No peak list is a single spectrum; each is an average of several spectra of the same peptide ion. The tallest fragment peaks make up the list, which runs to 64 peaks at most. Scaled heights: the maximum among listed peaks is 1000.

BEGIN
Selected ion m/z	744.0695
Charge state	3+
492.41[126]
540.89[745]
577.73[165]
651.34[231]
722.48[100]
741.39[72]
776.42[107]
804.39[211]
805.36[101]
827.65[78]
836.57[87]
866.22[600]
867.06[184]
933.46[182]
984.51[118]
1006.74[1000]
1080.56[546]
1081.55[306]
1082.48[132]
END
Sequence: M[Oxidation]APPSPPQSLKPPTLPFSPPK
Certainty: about even, 60%
Peak identities: 492.41 is y9^2+, 540.89 is y10^2+, 577.73 is y16^3+, 804.39 is b8-H2O, 866.22 is y16^2+, 1006.74 is y19^2+, 1080.56 is y10, 1081.55 is y10 isotope

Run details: The sample was taken from Zea mays. Note that fragmentation was by HCD. Fragments were measured at unit resolution, so match them within 0.5 m/z.